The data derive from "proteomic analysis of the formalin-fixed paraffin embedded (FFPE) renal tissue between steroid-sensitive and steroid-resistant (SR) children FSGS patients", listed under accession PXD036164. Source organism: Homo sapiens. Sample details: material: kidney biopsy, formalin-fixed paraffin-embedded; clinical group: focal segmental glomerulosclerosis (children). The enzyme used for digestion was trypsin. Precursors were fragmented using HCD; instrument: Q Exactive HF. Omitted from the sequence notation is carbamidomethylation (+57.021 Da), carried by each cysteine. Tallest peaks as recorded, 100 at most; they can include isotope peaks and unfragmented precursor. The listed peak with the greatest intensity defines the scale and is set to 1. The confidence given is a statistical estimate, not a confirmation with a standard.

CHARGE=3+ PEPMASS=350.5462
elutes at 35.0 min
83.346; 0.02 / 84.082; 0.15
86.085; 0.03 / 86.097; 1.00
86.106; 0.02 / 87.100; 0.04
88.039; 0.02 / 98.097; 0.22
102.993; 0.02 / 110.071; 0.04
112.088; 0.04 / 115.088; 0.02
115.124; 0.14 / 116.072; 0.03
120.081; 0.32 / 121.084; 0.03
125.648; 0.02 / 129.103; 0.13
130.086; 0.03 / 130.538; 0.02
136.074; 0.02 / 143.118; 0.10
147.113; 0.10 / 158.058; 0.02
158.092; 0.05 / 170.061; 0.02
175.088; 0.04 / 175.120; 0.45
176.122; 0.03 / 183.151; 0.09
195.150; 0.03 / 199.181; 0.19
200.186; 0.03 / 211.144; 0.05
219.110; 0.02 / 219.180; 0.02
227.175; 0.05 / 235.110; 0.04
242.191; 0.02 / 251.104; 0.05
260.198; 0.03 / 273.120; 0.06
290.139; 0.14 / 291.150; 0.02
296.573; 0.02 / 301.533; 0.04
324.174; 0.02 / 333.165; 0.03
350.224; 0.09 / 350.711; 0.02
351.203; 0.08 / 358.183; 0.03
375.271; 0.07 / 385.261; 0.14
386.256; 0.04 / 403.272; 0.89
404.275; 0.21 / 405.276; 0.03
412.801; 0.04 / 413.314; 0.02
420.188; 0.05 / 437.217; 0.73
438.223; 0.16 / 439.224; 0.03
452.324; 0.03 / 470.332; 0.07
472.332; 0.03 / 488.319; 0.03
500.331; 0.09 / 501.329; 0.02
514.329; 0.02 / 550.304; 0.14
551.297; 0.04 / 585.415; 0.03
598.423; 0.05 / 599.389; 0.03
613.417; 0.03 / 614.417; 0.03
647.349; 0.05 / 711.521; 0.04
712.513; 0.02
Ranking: {"K(+14.02)FLPLFDR": 0.80}
Neutral mass: 1048.617 Da
Explained peaks: 175.120: y1 | 437.217: y3 | 219.110: y3^2+ | 550.304: y4 | 647.349: y5 | 324.174: y5^2+ | 403.272: b3 | 500.331: b4 | 613.417: b5 | 158.092: y1-17 | 273.120: y2-17 | 420.188: y3-17 | 385.261: b3-18 | 115.124: a1 | 375.271: a3 | 472.332: a4 | 585.415: a5 | 183.151: int(LP-28) | 211.144: int(LP) | 86.097: imm(L/I) | 88.039: imm(D) | 112.088: imm(R-17) | 120.081: imm(F) | 87.100: imm(L/I) isotope | 121.084: imm(F) isotope | 176.122: y1 isotope | 404.275: b3 isotope | 405.276: b3 2nd isotope | 438.223: y3 isotope | 439.224: y3 2nd isotope | 501.329: b4 isotope